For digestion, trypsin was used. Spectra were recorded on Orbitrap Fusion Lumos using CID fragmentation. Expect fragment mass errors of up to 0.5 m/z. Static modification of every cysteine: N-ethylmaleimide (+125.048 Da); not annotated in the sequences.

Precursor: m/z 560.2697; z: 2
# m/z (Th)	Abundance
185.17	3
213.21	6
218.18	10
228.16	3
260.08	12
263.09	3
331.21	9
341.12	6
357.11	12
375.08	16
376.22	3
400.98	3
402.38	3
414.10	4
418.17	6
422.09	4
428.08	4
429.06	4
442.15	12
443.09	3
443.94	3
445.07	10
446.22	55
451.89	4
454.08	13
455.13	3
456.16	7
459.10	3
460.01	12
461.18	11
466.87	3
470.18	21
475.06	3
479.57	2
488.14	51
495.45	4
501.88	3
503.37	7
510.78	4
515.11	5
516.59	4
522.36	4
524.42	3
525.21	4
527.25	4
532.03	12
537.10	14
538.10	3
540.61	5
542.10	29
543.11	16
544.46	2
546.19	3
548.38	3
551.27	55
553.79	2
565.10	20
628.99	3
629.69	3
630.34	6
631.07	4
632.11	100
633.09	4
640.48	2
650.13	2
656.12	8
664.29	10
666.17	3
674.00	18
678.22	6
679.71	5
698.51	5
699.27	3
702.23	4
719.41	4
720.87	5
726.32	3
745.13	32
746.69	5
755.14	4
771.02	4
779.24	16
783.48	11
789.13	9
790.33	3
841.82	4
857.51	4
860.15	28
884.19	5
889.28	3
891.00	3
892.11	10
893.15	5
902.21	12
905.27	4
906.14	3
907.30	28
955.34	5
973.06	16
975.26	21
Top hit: SGDDLWDLAK 0.99
Formula: C49H74N12O18
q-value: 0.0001
Observed mass: 1118.525 Da
Peak assignments: 218.18 y2; 260.08 b3; 331.21 y3; 375.08 b4; 376.22 b4 M+1; 428.08 y4-H2O; 429.06 y4-NH3; 446.22 y4; 460.01 a5; 488.14 b5 or y8^2; 551.27 parent-H2O^2; 632.11 y5; 633.09 y5 M+1; 656.12 b6-H2O; 674.00 b6; 745.13 y6; 771.02 b7-H2O; 789.13 b7; 790.33 b7 M+1; 860.15 y7; 884.19 b8-H2O; 902.21 b8; 973.06 b9; 975.26 y8